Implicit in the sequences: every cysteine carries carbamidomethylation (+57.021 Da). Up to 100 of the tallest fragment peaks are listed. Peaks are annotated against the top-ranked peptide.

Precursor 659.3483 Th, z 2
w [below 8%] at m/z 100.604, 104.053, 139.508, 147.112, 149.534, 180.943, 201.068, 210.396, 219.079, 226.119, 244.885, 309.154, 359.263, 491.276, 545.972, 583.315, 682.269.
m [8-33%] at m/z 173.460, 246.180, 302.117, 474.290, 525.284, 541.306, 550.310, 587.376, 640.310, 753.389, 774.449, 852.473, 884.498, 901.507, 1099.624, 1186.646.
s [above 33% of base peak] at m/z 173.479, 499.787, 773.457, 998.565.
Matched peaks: 147.11 y1; 246.18 y2; 359.26 y3; 474.29 y4; 587.38 y5; 773.46 y6; 901.51 y7; 998.57 y8; 499.79 y8^2; 1099.62 y9; 550.31 y9^2; 1186.65 y10; 219.08 b2; 884.50 y7-17; 491.28 y8-17^2; 541.31 y9-18^2; 201.07 b2-18; 302.12 b3-18; 226.12 int(PQ); 525.28 int(PQWI); 640.31 int(PQWID); 753.39 int(PQWIDI); 104.05 immonium M
Possible peptides: {"MSTPQWIDIVK": "99%"}
Molecular formula: C60H96N14O17S | Precursor mass error: +1.7 ppm | Explained intensity: 78% | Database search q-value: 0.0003 | Protein: 40S ribosomal protein S19 (rps19b, B6K269) | Position in protein: 28-38

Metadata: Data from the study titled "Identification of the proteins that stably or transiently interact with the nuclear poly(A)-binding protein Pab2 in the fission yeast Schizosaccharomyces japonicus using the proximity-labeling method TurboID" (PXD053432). Taxon: Schizosaccharomyces japonicus. Experimental condition: material: vegetative cells; genotype: Pab2-TurboID fusion; treatment: bait: Pab2-TurboID proximity labeling; extract: streptavidin enrichment of biotinylated proteins. Proteins were proteolysed with trypsin. Acquired on Orbitrap Fusion with HCD.